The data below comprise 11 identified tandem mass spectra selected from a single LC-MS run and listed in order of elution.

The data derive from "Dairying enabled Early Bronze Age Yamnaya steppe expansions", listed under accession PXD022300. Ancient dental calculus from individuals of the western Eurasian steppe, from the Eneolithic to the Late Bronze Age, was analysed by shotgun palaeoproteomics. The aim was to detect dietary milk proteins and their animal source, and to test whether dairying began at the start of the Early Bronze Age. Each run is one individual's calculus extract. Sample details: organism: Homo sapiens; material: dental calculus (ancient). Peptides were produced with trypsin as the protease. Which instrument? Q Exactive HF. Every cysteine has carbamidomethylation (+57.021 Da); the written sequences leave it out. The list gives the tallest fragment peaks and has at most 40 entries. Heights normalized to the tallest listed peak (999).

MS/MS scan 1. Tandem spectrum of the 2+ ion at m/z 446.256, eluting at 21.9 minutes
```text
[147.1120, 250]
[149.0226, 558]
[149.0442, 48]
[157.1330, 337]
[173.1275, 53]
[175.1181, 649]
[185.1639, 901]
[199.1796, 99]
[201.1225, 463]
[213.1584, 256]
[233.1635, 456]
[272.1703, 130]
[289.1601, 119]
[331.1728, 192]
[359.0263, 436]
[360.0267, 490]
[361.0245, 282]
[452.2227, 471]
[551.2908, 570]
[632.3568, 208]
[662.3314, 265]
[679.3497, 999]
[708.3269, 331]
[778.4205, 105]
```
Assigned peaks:
y1 +R: 175.12
y3 +GG: 289.16
y4 +Y: 452.22
y5 +V: 551.29
y6 +Q: 679.35
y7 +V: 778.42
b2 +IV: 213.16
a2: 185.16
Best hit: IVQVYGGR (confidence 99%)
Formula: C40H66N12O11
Observed mass: 890.497 Da

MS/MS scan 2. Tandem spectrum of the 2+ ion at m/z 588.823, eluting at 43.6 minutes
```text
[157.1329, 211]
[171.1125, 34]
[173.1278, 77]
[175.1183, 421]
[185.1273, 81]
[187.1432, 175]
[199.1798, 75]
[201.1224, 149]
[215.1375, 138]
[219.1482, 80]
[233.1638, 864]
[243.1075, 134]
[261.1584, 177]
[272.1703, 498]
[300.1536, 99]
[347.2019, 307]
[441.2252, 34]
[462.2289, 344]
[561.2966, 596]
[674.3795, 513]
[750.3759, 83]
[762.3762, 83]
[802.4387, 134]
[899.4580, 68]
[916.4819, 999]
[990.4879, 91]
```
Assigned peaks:
y1 +R: 175.12
y3 +AT: 347.20
y4 +D: 462.23
y5 +V: 561.30
y6 +L: 674.38
y7 +Q: 802.44
y8 +N: 916.48
b2 +FI: 261.16
y8-NH3: 899.46
a2: 233.16
NQ internal: 243.11
Best hit: FINQLVDATR (confidence 99%)
Formula: C52H85N15O16
Observed mass: 1175.631 Da

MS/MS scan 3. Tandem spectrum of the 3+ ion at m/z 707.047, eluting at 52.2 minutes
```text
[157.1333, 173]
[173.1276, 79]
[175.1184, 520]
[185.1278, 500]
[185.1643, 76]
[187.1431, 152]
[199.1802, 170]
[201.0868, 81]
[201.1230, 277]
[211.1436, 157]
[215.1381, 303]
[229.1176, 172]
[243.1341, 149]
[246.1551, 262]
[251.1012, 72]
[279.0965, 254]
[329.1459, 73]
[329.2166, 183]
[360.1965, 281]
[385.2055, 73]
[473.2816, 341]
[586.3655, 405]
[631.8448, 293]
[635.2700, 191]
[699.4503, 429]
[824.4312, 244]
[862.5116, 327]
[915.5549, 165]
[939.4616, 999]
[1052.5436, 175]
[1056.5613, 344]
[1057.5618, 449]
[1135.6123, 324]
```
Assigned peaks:
y1 +R: 175.12
y2 +A: 246.16
y8: 824.43
y9 +D: 939.46
y10 +L: 1052.54
y12^2+ +PL: 631.84
b2 +LA: 185.13
b4 +AE: 385.21
a2: 157.13
AEQ internal: 329.15
Best hit: LAAEQAVSSPLLDGVDLHGAR (confidence 90%)
Formula: C91H151N27O31
Observed mass: 2118.119 Da
Another precursor seems to contribute: YDGSEYLLLNAR [z=2] - b2 279.10, y3 360.20, y4 473.28, y5 586.37, y6 699.45, y7 862.51, y10 1135.61

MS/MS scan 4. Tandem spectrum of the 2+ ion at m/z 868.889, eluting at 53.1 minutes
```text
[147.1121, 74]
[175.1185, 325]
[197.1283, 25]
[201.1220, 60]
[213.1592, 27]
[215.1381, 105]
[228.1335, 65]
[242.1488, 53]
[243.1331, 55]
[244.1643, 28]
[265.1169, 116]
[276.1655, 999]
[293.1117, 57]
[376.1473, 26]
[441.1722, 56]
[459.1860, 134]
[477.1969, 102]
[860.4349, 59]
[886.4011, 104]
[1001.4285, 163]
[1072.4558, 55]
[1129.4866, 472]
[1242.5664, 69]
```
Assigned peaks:
y1 +R: 175.12
y2 +T: 276.17
y8: 886.40
y9 +D: 1001.43
y10 +A: 1072.46
y11 +G: 1129.49
y12 +L: 1242.57
b2 +EY: 293.11
b3-H2O: 376.15
b4-H2O: 477.20
a2: 265.12
TL-H2O internal: 197.13
TL internal: 215.14
LGA internal: 242.15
Best hit: EYTTLGADGFGFSDTR (confidence 99%)
Formula: C76H109N19O28
Observed mass: 1735.763 Da

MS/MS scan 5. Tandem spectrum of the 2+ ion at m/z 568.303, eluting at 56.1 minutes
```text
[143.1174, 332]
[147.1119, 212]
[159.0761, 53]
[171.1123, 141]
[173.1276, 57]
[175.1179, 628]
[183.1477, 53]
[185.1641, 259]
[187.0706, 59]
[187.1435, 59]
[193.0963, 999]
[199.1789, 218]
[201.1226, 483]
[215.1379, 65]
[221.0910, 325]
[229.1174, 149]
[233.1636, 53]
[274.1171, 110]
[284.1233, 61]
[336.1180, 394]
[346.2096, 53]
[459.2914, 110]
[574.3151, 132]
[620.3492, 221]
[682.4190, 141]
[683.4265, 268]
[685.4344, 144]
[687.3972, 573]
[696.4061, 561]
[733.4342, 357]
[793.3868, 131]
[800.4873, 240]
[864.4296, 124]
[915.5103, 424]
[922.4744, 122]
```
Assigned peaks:
y1 +K: 147.11
y3 +AQ: 346.21
y4 +L: 459.29
y5 +D: 574.32
y6 +L: 687.40
y7 +I: 800.49
y8 +D: 915.51
b2 +GY: 221.09
b3 +D: 336.12
a2: 193.10
DI-CO internal: 201.12
DI internal: 229.12
Best hit: GYDILDLAQK (confidence 99%)
Formula: C51H82N12O17
Observed mass: 1134.591 Da

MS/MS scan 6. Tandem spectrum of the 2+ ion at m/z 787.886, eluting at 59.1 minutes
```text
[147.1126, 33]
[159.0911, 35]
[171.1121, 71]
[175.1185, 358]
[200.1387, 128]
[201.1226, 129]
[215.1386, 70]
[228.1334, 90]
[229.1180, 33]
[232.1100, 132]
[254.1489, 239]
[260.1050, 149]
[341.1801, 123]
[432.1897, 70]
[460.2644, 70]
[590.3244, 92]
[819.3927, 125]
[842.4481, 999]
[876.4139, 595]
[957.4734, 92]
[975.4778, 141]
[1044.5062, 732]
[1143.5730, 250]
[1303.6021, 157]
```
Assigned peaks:
y1 +R: 175.12
y3 +WV: 460.26
y7: 842.45
y8 +D: 957.47
y9 +S: 1044.51
y10 +V: 1143.57
y11 +C: 1303.60
b4: 432.19
b3-H2O: 254.15
VA internal: 171.11
TV internal: 201.12
VC-CO internal: 232.11
VC internal: 260.11
imm W: 159.09
Best hit: ATVCVSDPVADWVR (confidence 99%)
Formula: C68H107N19O22S
Observed mass: 1573.757 Da

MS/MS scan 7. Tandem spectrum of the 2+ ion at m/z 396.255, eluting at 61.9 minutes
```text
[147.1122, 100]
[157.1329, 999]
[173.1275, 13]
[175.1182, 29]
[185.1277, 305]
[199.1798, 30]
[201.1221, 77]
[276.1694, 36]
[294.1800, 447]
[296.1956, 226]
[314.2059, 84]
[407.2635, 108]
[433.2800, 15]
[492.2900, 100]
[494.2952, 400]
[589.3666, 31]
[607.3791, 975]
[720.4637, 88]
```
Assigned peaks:
y1 +K: 147.11
y2 +F: 294.18
y3 +L: 407.26
y4 +S: 494.30
y5 +L: 607.38
y6 +L: 720.46
b2 +AL: 185.13
y2-H2O: 276.17
y5-H2O: 589.37
a2: 157.13
LS-CO internal: 173.13
LS internal: 201.12
LLS-H2O internal: 296.20
LLS internal: 314.21
Best hit: ALLSLFK (confidence 99%)
Formula: C39H66N8O9
Observed mass: 790.495 Da

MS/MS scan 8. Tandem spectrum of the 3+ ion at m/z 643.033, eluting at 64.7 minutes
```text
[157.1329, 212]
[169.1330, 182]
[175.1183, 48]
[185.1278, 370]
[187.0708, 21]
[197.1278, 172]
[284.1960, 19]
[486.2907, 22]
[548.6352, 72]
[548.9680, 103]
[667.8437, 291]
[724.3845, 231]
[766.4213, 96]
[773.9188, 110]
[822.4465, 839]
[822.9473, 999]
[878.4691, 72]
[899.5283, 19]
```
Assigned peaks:
y1 +R: 175.12
y6: 766.42
y11^2+: 667.84
y12^2+ +L: 724.38
y13^2+ +V: 773.92
y14^2+ +P: 822.45
y14^3+: 548.64
b2 +AI: 185.13
b3 +V: 284.20
a2: 157.13
VP-CO internal: 169.13
VP internal: 197.13
y14^3+ 13C: 548.97
y14^2+ 13C: 822.95
Best hit: AIVPVLPAREDFPYAIR (confidence 90%)
Formula: C91H143N23O23
Observed mass: 1926.077 Da

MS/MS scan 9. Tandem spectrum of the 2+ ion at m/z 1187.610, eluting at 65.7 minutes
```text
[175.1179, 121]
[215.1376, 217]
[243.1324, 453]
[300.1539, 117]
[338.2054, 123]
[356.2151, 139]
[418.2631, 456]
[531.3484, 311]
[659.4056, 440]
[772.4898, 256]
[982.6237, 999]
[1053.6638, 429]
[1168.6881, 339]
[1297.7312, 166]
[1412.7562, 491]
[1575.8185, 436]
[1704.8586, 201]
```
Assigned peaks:
y4: 418.26
y5 +I: 531.35
y6 +Q: 659.41
y7 +I: 772.49
y9 +PI: 982.62
y10 +A: 1053.66
y11 +D: 1168.69
y12 +E: 1297.73
y13 +D: 1412.76
y14 +Y: 1575.82
y15 +E: 1704.86
b2 +EL: 243.13
b3 +L: 356.22
b3-H2O: 338.21
a2: 215.14
LAD internal: 300.15
Best hit: ELLADQEYDEDAPIIQISALK (confidence 99%)
Formula: C105H168N24O38
Observed mass: 2373.205 Da

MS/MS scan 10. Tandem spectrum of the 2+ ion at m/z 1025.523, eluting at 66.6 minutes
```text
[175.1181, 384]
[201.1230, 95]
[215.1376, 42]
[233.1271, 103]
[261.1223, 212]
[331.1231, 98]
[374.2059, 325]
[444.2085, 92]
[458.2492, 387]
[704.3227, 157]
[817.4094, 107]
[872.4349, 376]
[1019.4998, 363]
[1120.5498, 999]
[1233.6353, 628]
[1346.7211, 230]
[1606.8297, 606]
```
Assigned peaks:
y1 +R: 175.12
y3 +PW: 458.25
y8: 872.43
y9 +F: 1019.50
y10 +T: 1120.55
y11 +I: 1233.64
y12 +I: 1346.72
y14 +PY: 1606.83
b2 +LS: 201.12
b5 +GGE: 444.21
b7 +PY: 704.32
b8 +I: 817.41
IT internal: 215.14
PY-CO internal: 233.13
PY internal: 261.12
SGGE internal: 331.12
PYI internal: 374.21
Best hit: LSGGEPYIITFGGQATPWR (confidence 99%)
Formula: C95H140N24O27
Observed mass: 2049.031 Da

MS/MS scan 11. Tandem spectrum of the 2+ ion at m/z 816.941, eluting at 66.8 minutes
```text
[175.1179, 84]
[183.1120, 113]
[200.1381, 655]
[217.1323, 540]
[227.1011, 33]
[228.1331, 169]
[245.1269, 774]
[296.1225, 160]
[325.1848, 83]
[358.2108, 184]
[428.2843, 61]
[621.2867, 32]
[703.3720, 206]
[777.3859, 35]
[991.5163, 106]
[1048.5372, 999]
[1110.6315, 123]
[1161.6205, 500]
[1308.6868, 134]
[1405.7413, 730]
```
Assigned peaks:
y3 +YGG: 296.12
y6 +PEV: 621.29
y7 +R: 777.39
y9 +TL: 991.52
y10 +G: 1048.54
y11 +I: 1161.62
y12 +F: 1308.69
y13 +P: 1405.74
y13^2+: 703.37
b2 +NL: 228.13
b3 +P: 325.18
a2: 200.14
PF-CO internal: 217.13
PE internal: 227.10
PF internal: 245.13
LPF internal: 358.21
Best hit: NLPFIGTLRPEVYGG (confidence 99%)
Formula: C76H117N19O21
Observed mass: 1631.867 Da